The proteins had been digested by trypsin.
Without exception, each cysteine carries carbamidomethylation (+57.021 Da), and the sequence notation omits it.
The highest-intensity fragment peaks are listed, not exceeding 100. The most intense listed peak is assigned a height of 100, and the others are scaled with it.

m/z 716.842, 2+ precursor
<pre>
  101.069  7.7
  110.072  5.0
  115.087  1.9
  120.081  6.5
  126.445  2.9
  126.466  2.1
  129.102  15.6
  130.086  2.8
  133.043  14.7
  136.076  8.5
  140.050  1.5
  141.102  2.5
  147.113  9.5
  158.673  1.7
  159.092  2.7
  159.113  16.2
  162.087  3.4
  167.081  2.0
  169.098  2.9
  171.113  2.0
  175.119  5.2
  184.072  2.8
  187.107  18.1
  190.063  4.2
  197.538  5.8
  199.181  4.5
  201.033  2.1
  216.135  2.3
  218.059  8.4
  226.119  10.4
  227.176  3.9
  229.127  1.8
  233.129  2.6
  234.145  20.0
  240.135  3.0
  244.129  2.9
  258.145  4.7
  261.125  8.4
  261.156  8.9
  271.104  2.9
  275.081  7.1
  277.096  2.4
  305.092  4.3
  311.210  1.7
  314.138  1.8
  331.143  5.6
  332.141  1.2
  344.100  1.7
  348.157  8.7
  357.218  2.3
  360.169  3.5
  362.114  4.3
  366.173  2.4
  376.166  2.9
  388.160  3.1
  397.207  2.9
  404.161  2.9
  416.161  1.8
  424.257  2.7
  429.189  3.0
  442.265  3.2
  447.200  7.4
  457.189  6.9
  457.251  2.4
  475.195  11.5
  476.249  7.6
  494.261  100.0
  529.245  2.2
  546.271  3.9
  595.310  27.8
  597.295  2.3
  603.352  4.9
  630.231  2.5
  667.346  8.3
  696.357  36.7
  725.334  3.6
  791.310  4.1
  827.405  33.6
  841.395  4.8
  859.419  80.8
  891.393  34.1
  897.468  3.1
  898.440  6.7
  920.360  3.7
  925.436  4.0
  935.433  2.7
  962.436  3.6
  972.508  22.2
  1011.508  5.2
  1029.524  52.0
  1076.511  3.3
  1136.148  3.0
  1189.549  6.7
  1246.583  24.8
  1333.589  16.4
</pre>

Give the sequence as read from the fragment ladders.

The precursor ion (m/z 716.842, charge 2+) has a neutral mass of 1431.669 Da.

The y ladder begins at 19.018 (water plus a proton) and is read from the C-terminus:
y1 147.113: +128.095 = K
y2 234.145: +87.032 = S
y3 397.207: +163.062 = Y
y4 494.261: +97.054 = P
y5 595.310: +101.049 = T
y6 696.357: +101.047 = T
y7 859.419: +163.062 = Y
y8 972.508: +113.089 = L/I
y9 1029.524: +57.016 = G
y10 1189.549: +160.025 = C(+57.02)
y11 1246.583: +57.034 = G
Delta (MH+ - last y): 186.09 = a gap that may be W, or S + V (this step gives no order)

Start at 1.007 (a proton) and follow the b series from the N-terminus:
b2 187.107: +186.100 = a gap that may be S + V (this step gives no order)
b3 244.129: +57.022 = G
b4 404.161: +160.032 = C(+57.02)

Result: <gap 186.100>GCGLYTTPYSK, incomplete where a mass is shown. Any L could be I.

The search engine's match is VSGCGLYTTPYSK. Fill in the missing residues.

186.100 Da is VS, whose residues add up to 186.100.
Its calculated mass is 1431.670 Da, and the precursor gives 1431.669.

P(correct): 0.99
Annotated peaks: 147.113 = y1, 234.145 = y2, 397.207 = y3, 494.261 = y4, 595.310 = y5, 696.357 = y6, 859.419 = y7, 972.508 = y8, 1029.524 = y9, 1189.549 = y10, 1246.583 = y11, 187.107 = b2, 244.129 = b3, 404.161 = b4, 129.102 = y1-H2O, 130.086 = y1-NH3, 476.249 = y4-H2O, 1011.508 = y9-H2O, 169.098 = b2-H2O, 226.119 = b3-H2O, 159.113 = a2, 216.135 = a3, 376.166 = a4, 171.113 = GL internal, 190.063 = GC-CO internal, 218.059 = GC internal, 233.129 = PY-CO internal, 261.125 = PY internal, 275.081 = GCG internal, 305.092 = SGC internal, 331.143 = CGL internal, 348.157 = PYS internal, 362.114 = SGCG internal, 133.043 = imm C(cam), 136.076 = imm Y